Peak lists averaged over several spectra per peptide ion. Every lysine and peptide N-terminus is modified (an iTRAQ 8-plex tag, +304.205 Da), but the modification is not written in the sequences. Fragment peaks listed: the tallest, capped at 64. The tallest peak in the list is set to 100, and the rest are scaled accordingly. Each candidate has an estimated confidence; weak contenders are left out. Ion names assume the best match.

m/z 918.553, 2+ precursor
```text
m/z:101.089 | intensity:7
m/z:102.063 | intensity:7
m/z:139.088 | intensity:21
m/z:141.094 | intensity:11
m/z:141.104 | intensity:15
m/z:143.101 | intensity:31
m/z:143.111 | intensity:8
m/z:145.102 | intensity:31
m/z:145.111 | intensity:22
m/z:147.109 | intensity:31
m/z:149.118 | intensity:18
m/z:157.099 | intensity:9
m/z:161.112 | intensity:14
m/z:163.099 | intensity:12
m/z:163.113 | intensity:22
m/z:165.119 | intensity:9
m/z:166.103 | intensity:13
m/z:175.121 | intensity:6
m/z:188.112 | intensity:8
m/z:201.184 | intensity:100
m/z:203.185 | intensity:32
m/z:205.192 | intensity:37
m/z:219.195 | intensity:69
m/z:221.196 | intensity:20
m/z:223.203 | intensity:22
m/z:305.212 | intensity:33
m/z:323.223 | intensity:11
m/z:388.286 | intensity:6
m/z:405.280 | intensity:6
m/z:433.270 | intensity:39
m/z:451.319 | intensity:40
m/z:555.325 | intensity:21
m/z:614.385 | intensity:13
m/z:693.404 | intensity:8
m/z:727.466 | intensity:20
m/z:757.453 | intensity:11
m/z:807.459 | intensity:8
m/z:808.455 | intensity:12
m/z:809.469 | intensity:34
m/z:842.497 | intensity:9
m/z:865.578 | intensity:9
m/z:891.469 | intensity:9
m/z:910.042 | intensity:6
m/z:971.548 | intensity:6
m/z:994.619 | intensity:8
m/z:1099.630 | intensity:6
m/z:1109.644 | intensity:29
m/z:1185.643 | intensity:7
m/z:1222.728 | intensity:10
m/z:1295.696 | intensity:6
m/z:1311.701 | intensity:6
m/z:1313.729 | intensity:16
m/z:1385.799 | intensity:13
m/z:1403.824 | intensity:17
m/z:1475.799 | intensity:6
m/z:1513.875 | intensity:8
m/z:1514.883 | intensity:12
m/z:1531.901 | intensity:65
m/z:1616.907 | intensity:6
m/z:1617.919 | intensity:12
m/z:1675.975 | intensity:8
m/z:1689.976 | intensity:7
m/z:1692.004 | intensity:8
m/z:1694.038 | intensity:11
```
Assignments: 451.319: y1 +K, 614.385: y2 +Y, 727.466: y3 +L, 842.497: y4 +D, 971.548: y5 +E, 1403.824: y6 +K, 433.270: b1 +Q, 865.578: b2 +K, 994.619: b3 +E, 1109.644: b4 +D, 555.325: b4++, 1222.728: b5 +L, 1385.799: b6 +Y, 693.404: b6++, 405.280: a1, 910.042: parent-NH3++, 305.212: intact tag
Top candidate: QKEDLYK - 99%
Mods: only the fixed ones
Chemical formula: C62[13C]21H138N19[15N]3O23
Backbone bonds with an ion: 6 of 6
From protein: Uncharacterized protein YfgD (yfgD, P76569)
Protein positions: 63-69
Organism: Escherichia coli
Residues whose order the peaks leave open: none

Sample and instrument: The sample is from Escherichia coli. Fragmentation | HCD.